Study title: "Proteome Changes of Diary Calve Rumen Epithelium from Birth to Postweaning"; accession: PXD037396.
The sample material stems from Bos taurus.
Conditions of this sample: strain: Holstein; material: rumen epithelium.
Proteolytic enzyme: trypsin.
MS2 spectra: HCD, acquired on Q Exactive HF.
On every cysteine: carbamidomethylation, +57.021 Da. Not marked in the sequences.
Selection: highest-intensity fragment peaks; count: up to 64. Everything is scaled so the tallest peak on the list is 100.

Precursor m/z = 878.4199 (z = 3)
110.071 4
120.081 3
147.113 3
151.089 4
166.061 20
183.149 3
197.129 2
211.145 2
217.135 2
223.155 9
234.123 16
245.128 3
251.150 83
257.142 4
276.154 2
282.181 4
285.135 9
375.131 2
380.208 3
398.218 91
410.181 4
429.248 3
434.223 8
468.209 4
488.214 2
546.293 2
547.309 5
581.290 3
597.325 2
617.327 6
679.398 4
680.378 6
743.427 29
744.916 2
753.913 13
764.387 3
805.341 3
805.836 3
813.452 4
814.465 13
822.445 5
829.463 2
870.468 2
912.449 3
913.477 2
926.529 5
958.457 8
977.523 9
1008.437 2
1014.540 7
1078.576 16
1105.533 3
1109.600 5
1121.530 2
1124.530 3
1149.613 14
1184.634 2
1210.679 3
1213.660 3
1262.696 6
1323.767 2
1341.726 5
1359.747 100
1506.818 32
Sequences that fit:
#1 SATLIHSSDPDFQILEDGSVYTTH (weak)
Fragment matches: 110.071 (immonium H), 120.081 (immonium F), 912.449 (b_9), 1008.437 (y_9), 1121.530 (y_10), 1124.530 (b_11)